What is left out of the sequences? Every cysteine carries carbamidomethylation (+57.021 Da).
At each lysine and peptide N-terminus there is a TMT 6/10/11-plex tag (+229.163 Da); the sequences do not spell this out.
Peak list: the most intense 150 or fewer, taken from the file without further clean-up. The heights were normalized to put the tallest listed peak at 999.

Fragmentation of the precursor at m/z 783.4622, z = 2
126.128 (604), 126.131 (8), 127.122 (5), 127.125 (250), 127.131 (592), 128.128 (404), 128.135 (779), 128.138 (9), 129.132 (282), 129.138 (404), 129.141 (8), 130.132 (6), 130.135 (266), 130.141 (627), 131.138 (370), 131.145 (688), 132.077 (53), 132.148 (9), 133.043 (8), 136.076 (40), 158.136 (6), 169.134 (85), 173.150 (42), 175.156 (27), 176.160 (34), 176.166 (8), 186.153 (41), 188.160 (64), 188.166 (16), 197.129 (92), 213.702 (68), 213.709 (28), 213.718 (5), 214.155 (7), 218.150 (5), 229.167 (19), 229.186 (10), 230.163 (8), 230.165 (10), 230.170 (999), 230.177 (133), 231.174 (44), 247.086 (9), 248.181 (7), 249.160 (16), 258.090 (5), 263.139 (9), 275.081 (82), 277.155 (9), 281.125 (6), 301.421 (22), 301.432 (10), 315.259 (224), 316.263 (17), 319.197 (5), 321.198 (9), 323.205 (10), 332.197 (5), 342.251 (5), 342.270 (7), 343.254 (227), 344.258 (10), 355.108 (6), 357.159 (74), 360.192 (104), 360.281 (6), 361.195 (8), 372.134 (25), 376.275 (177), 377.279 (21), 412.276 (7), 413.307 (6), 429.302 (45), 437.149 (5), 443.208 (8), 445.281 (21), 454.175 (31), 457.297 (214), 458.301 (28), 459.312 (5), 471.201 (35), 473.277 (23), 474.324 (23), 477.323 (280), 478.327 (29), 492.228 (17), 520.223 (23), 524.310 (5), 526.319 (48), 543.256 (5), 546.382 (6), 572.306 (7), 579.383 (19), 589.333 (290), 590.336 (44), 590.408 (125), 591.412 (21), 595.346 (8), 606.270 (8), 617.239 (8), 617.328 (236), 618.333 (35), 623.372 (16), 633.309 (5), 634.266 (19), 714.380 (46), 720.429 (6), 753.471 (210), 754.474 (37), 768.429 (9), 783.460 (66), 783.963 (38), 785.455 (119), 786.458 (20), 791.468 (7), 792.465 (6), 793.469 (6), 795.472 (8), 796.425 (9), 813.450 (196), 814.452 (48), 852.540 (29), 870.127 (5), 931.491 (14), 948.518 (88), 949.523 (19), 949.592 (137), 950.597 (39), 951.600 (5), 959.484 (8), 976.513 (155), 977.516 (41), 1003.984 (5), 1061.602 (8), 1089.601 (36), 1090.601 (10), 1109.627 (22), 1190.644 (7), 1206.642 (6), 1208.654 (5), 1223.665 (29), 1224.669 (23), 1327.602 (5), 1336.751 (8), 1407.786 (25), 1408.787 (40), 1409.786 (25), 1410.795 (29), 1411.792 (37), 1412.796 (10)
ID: INCPVYITK (prob. 99%)
Elemental formula: C66[13C]8H122N14[15N]2O18S; Monoisotopic mass: 1564.9053 Da; Stretches of unproven order: none
Annotated peaks: 376.275 = y1, 477.323 = y2, 590.408 = y3, 753.471 = y4, 852.540 = y5, 949.592 = y6, 1109.627 = y7, 1223.665 = y8, 343.254 = b1, 457.297 = b2, 617.328 = b3, 714.380 = b4, 813.450 = b5, 976.513 = b6, 1089.601 = b7, 1190.644 = b8, 459.312 = y2-H2O, 1206.642 = y8-NH3, 796.425 = b5-NH3, 959.484 = b6-NH3, 315.259 = a1, 429.302 = a2, 589.333 = a3, 785.455 = a5, 948.518 = a6, 1061.602 = a7, 783.460 = p(2+), 169.134 = int(PV-CO), 197.129 = int(PV), 247.086 = int(NC-CO), 249.160 = int(YI-CO), 258.090 = int(CP), 263.139 = int(VY), 275.081 = int(NC), 277.155 = int(YI), 357.159 = int(CPV), 360.192 = int(PVY), 372.134 = int(NCP), 471.201 = int(NCPV), 473.277 = int(PVYI), 520.223 = int(CPVY), 133.043 = imm C(cam), 136.076 = imm Y, 230.170 = tag ion, 126.128 = reporter ion, 126.131 = reporter ion, 127.122 = reporter ion, 127.125 = reporter ion, 127.131 = reporter ion, 128.128 = reporter ion, 128.135 = reporter ion, 128.138 = reporter ion, 129.132 = reporter ion, 129.138 = reporter ion, 129.141 = reporter ion, 130.132 = reporter ion, 130.135 = reporter ion, 130.141 = reporter ion, 131.138 = reporter ion, 131.145 = reporter ion, 132.148 = reporter ion iso1, 231.174 = tag ion iso1, 316.263 = a1 iso1, 344.258 = b1 iso1, 361.195 = int(PVY) iso1, 377.279 = y1 iso1, 458.301 = b2 iso1, 478.327 = y2 iso1, 590.336 = a3 iso1, 591.412 = y3 iso1, 618.333 = b3 iso1, 754.474 = y4 iso1, 783.963 = p(2+) iso1, 786.458 = a5 iso1, 814.452 = b5 iso1, 949.523 = a6 iso1, 950.597 = y6 iso1, 951.600 = y6 iso2, 977.516 = b6 iso1, 1090.601 = b7 iso1, 1224.669 = y8 iso1

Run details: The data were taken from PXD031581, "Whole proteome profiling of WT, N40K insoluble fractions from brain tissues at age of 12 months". The sample is from Mus musculus. The protease used was trypsin. Acquisition details: instrument Q Exactive HF, fragmentation HCD.